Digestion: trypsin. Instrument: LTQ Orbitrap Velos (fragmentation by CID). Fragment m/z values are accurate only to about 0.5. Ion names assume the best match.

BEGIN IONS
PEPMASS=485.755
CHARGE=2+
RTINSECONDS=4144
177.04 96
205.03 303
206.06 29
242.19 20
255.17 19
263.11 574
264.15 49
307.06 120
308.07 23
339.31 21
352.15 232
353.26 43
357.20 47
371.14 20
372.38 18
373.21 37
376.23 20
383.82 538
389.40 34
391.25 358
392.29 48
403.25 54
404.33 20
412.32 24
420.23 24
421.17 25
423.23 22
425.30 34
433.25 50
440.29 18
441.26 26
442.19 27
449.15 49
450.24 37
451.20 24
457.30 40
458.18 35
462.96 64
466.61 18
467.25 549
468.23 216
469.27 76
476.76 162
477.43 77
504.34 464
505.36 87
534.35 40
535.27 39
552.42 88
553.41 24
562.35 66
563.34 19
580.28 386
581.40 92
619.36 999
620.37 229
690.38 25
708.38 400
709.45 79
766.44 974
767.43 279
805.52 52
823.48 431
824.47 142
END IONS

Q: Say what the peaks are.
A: y2 = 263.11, y3 = 391.25, y4 = 504.34, y5 = 619.36, y6 = 766.44, y6++ = 383.82, y7 = 823.48, y7++ = 412.32, b2 = 205.03, b3 = 352.15, b4 = 467.25, b5 = 580.28, b6 = 708.38, y3-H2O = 373.21, b4-H2O = 449.15, b5-H2O = 562.35, b6-H2O = 690.38, a2 = 177.04, prec-H2O++ = 476.76, b3 M+1 = 353.26, y3 M+1 = 392.29, b4 M+1 = 468.23, y4 M+1 = 505.36, b5-H2O M+1 = 563.34, b5 M+1 = 581.40, y5 M+1 = 620.37, b6 M+1 = 709.45, y6 M+1 = 767.43, y7 M+1 = 824.47

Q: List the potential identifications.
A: FGFDLKPF, confident, 99%

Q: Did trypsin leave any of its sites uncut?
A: No, none.

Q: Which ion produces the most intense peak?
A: That's y5 at m/z 619.36, in other words the last 5 residues (DLKPF), charge 1+.

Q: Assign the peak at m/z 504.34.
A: That's y4 at m/z 504.34, in other words the last 4 residues (LKPF), charge 1+.